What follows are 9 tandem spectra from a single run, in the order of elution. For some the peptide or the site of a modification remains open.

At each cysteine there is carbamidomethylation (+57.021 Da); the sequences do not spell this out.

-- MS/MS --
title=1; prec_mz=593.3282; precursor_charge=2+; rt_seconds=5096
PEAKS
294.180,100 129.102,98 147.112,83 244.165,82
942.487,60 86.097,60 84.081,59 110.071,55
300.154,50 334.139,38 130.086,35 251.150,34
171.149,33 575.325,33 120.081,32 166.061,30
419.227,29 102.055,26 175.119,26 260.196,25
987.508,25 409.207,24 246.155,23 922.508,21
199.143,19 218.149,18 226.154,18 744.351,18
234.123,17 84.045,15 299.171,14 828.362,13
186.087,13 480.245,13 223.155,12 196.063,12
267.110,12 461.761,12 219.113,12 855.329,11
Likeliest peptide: VVTEIERDPK
Probability: 0.90
Monoisotopic mass: 1184.6401 Da
Precursor mass error: +1.5 ppm
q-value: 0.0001
Peak annotations:
E-H2O immonium: 84.045
K-NH3 immonium: 84.081
L/I immonium: 86.097
E immonium: 102.055
y1-H2O: 129.102
y1-NH3: 130.086
y1: 147.112
a2: 171.149
b2: 199.143
y2-H2O: 226.154
y2: 244.165
b8: 942.487
y8: 987.508

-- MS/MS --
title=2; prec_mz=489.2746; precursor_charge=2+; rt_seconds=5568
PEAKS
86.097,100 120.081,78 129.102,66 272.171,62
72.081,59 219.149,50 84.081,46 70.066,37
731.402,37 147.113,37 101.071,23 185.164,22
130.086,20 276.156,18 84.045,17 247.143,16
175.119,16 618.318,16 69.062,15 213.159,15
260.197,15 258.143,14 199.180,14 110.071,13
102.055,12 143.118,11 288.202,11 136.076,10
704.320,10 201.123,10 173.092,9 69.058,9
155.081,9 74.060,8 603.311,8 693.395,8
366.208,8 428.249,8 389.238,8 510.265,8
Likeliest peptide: FVLEEGRK
Probability: 0.90
Monoisotopic mass: 976.5342 Da
Precursor mass error: +0.5 ppm
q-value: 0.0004
Peak annotations:
V immonium: 72.081
E-H2O immonium: 84.045
K-NH3 immonium: 84.081
L/I immonium: 86.097
E immonium: 102.055
F immonium: 120.081
y1-H2O: 129.102
y1-NH3: 130.086
y1: 147.113
internal-VL-CO: 185.164
internal-VL: 213.159
a2: 219.149
b2: 247.143
y6 2+: 366.208
b5: 618.318
y6: 731.402

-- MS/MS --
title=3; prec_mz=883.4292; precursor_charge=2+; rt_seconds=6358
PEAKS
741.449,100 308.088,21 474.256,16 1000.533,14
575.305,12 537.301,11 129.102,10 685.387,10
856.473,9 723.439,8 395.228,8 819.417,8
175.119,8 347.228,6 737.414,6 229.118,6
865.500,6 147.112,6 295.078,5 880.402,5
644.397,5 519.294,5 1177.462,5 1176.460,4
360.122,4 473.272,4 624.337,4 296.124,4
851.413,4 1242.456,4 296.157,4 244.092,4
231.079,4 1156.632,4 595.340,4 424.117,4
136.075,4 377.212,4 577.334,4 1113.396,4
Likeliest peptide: SSSSSSSGVGSPAITPTEK
Probability: 0.90
Monoisotopic mass: 1764.8378 Da
Precursor mass error: +3.4 ppm
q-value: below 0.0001
Peak annotations:
y1-H2O: 129.102
y1: 147.112
b3-H2O: 244.092
y4: 474.256
y5: 575.305
y8: 856.473
y10: 1000.533
y12: 1156.632

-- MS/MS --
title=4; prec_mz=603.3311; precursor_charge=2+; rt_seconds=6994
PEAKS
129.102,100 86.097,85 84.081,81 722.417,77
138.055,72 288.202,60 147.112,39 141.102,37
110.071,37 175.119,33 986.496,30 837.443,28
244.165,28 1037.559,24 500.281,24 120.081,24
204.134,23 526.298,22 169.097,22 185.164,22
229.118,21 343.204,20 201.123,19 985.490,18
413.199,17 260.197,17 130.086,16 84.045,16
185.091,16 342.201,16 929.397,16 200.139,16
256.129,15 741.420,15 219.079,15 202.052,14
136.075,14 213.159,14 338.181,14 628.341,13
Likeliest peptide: APSIDPVGPQPK
Probability: 0.99
Monoisotopic mass: 1204.6452 Da
Precursor mass error: +2.0 ppm
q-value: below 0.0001
Peak annotations:
Q-NH3 immonium: 84.045
K-NH3 immonium: 84.081
L/I immonium: 86.097
y1-H2O: 129.102
y1-NH3: 130.086
a2: 141.102
y1: 147.112
b2: 169.097
y2: 244.165
b3: 256.129
internal-PSID: 413.199
y5: 526.298
y7: 722.417
y8: 837.443
y10: 1037.559
Likely co-fragmented peptide: AM[Oxidation]DEIQPDLR (2+, m/z 602.29): y1 175.119, b2 219.079, y2 288.202, y4 500.281, y5 628.341, y6 741.420, y8 985.490

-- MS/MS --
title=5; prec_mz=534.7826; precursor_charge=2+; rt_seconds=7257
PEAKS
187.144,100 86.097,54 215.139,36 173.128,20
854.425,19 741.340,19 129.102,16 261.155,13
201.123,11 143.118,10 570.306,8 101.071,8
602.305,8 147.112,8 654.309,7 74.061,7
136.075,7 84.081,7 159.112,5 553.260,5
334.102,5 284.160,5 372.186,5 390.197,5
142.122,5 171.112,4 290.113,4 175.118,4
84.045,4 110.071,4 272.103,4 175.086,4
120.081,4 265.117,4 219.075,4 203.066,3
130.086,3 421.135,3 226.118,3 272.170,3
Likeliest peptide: TLLSTYENK
Probability: 0.99
Monoisotopic mass: 1067.5499 Da
Precursor mass error: +0.7 ppm
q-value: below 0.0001
Peak annotations:
a1: 74.061
E-H2O immonium: 84.045
K-NH3 immonium: 84.081
L/I immonium: 86.097
y1-H2O: 129.102
y1-NH3: 130.086
Y immonium: 136.075
y1: 147.112
internal-LS-CO: 173.128
a2: 187.144
internal-LS: 201.123
b2: 215.139
y2: 261.155
internal-TY: 265.117
y3-H2O: 372.186
y3: 390.197
y4: 553.260
y5: 654.309
y6: 741.340
y7: 854.425

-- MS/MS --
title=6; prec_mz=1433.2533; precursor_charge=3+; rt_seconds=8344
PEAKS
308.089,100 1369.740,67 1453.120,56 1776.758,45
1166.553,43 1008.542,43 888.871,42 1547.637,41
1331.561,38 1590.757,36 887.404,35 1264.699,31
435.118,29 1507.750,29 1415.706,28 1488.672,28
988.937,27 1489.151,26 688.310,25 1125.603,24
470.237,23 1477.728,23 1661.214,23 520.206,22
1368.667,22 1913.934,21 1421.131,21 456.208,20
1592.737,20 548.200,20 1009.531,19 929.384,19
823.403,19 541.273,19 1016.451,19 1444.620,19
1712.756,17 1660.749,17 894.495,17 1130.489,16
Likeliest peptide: DM[Oxidation]DGLDDEAGATDAPQTESEEQTVTQSESNNEAQM[Oxidation]AGEHK
Probability: 0.90
Monoisotopic mass: 4296.7303 Da
Precursor mass error: +1.8 ppm
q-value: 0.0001
Peak annotations:
b4: 435.118
internal-PQTE: 456.208
y4: 470.237
a5: 520.206
y5: 541.273
b5: 548.200
y6: 688.310
y8-CH4SO: 823.403
y8: 887.404
y16 2+: 888.871
y18 2+: 988.937
y9: 1016.451
y10: 1130.489
y12: 1331.561
y26-CH4SO 2+: 1421.131
y26-NH3 2+: 1444.620
y26 2+: 1453.120
y14: 1547.637
y16-CH4SO: 1712.756
y16: 1776.758

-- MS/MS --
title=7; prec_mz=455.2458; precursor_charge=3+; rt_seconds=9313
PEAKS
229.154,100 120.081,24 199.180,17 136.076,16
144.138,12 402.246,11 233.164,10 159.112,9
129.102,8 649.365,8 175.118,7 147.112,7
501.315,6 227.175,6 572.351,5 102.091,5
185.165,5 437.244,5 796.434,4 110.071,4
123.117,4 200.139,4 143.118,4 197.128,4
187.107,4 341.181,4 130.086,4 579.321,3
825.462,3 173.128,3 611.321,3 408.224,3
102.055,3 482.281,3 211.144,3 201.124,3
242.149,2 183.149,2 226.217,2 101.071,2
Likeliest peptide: ESGIEIYAVGVAR
Probability: 0.90
Monoisotopic mass: 1362.7143 Da
Precursor mass error: +0.9 ppm
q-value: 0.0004
Peak annotations:
a1: 102.055
Y immonium: 136.076
y1: 175.118
y4: 402.246
y5: 501.315
y6: 572.351

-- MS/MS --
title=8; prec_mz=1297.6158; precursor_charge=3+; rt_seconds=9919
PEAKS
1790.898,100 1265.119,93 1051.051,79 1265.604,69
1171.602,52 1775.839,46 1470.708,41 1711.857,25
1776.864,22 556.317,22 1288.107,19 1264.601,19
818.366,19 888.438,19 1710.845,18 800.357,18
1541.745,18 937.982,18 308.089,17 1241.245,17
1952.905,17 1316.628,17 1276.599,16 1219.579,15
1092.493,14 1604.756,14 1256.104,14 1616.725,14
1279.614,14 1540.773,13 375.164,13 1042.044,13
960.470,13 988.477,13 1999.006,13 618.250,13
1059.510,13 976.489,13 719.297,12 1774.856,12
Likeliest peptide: AVPYNYPVPVRDDGNM[Oxidation]PDVPAHPSDPQGSNLEWLK
Probability: 0.60
Other possibilities: something unlisted (0.40)
Peak annotations:
y16 2+: 888.438
y17 2+: 937.982
y10: 1171.602
y13: 1470.708
y16: 1775.839
b18-CH4SO: 1952.905
Likely co-fragmented peptide: YTEHSTVGLAQQWDQLDQLGM[Oxidation]R (2+, m/z 1296.61): b5 618.250, b6 719.297, b7 818.366, b10 1059.510, b14 1616.725

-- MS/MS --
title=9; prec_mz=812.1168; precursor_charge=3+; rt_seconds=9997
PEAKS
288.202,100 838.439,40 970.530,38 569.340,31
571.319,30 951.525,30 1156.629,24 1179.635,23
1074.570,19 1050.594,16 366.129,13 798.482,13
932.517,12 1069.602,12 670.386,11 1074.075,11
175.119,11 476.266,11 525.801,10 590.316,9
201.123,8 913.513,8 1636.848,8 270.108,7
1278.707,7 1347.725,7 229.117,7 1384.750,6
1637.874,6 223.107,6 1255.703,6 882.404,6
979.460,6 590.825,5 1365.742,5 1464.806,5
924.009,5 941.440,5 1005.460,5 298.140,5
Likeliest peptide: AREIVPGDIVEVSVGDKVPADIR
Probability: 0.99
Monoisotopic mass: 2433.3227 Da
Precursor mass error: +2.4 ppm
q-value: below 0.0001
Peak annotations:
y1: 175.119
internal-DI-CO: 201.123
internal-DI: 229.117
internal-PGD: 270.108
y2: 288.202
b9 2+: 476.266
b10 2+: 525.801
b5: 569.340
y5: 571.319
b11 2+: 590.316
y6: 670.386
y7: 798.482
b8: 838.439
y8: 913.513
b18-NH3 2+: 924.009
b18 2+: 932.517
b9: 951.525
y9: 970.530
b10: 1050.594
y10: 1069.602
b21 2+: 1074.075
b21 2+ 13C: 1074.570
y11: 1156.629
b11: 1179.635
y12: 1255.703
b12: 1278.707
b13-H2O: 1347.725
b13: 1365.742
y13: 1384.750
b14: 1464.806
b16: 1636.848

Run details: The sample was taken from Danio rerio. The sample: material: whole brain homogenate. Protease: trypsin. The instrument used was Q Exactive.